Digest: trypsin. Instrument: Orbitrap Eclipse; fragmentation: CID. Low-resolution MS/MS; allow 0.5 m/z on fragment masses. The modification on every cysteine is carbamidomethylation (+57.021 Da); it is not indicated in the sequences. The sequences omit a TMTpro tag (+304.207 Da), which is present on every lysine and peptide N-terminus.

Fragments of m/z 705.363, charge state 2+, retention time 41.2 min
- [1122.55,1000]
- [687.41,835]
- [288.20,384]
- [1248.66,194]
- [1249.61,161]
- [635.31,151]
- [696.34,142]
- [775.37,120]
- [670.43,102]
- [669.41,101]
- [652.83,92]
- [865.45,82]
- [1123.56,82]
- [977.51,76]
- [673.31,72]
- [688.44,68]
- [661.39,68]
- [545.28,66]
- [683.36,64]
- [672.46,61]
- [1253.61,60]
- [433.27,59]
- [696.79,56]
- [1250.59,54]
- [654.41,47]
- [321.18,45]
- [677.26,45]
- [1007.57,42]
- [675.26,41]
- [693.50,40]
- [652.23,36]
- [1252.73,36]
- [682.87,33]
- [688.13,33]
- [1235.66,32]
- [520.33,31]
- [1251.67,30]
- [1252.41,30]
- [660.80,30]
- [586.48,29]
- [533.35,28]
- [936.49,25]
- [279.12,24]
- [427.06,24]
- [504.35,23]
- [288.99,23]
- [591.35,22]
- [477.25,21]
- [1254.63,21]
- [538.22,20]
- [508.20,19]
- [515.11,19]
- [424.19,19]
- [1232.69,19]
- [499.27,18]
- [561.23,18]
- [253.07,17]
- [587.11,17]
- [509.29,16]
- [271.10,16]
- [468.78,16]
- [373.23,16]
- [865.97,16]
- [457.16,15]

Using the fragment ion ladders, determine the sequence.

A neutral mass of 1408.711 Da follows from the precursor at m/z 705.363 with charge 2+.

From the C-terminus, the y series, with water plus one proton (19.018) as its origin:
y2 288.20: +269.18 = possibly L/I + R
y? 545.28: +257.08 = possibly A + W, or C(+57.02) + P, or E + Q, or R + T
y? 775.37: +230.09 = possibly D + D, or E + T, or M + V
y? 977.51: +202.14 = possibly A + M, or D + S, or T + T
MH+ minus the last y ion: 432.21 = Q with the terminal +304.21

b-ion ladder, read starting at the N-terminus, from a single proton (1.007):
b1 433.27: +432.26 = Q with the terminal +304.21
b2 520.33: +87.06 = S
b3 635.31: +114.98 = D
b5 865.45: +230.14 = possibly D + D, or E + T, or M + V
b6 936.49: +71.04 = A
b7 1007.57: +71.08 = A
b8 1122.55: +114.98 = D
b9 1235.66: +113.11 = L/I
The whole peptide (MH+ - H2O) lies 156.05 above the last b ion, matching R

So far the sequence reads QSD[230.14 Da]AADLR, with masses in place of the unread parts. L = Leu or Ile.

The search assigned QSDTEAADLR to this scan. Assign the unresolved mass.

Gap 230.14 -> TE (230.090)
Its calculated mass is 1408.712 Da, and the precursor gives 1408.711.

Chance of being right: 0.99
Marked peaks:
y2 288.20
b1 433.27
b2 520.33
y5 545.28
b3 635.31
precursor-H2O^2+ 696.34
y7 775.37
b5 865.45
b6 936.49
y9 977.51
b7 1007.57
b8 1122.55
b8 13C 1123.56
b9 1235.66